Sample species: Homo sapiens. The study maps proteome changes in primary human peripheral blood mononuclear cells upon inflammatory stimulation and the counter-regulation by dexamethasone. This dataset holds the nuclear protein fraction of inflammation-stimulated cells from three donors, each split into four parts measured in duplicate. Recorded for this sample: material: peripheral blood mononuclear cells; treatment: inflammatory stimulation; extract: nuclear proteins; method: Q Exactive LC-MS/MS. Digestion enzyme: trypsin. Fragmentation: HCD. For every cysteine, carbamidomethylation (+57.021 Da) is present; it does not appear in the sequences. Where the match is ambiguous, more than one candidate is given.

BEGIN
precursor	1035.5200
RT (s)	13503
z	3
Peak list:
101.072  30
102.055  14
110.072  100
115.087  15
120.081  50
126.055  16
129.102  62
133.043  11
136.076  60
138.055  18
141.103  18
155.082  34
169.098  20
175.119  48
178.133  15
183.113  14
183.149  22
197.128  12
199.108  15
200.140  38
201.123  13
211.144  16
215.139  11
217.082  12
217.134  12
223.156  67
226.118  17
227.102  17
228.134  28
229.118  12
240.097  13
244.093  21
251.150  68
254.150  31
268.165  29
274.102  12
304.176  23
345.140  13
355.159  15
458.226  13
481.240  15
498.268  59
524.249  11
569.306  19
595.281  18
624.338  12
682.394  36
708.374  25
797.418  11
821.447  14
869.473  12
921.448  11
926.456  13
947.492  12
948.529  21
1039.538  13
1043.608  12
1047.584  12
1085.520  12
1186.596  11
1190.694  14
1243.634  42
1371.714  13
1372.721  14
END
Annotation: y1 at 175.119, y4 at 498.268, y5 at 569.306, y6 at 682.394, y7 at 797.418, y8 at 926.456, y9 at 1039.538, y10 at 1186.596, y11 at 1243.634, y12 at 1371.714, b2 at 251.150, b5 at 524.249, b6 at 595.281, b7 at 708.374, b8 at 821.447, y4-17 at 481.240, b3-18 at 304.176, a2 at 223.156, int AP-28 at 141.103, int AP at 169.098, int PE-28 at 199.108, int IN-28 at 200.140, int DL-28 at 201.123, int PE at 227.102, int IN at 228.134, int DL at 229.118, int NE at 244.093, int ASD at 274.102, int ASDA at 345.140, imm. E at 102.055, imm. H at 110.072, imm. F at 120.081, imm. Y at 136.076, y12 13C at 1372.721
Possible sequences:
1) HLASDAIINENYDYLKGFLEDLAPPER isolated at M+1 [90%]
Share of listed intensity explained: 64%; Bonds covered: 15 of 26; From protein: Nuclear pore complex protein Nup98-Nup96 (NUP98, P52948); Location: 1653-1679; Species: Homo sapiens; Observed mass: 3103.538 Da (M+1 peak); Order not shown by the fragments: H1-L2, A3-D5, N9-L15, P24-E26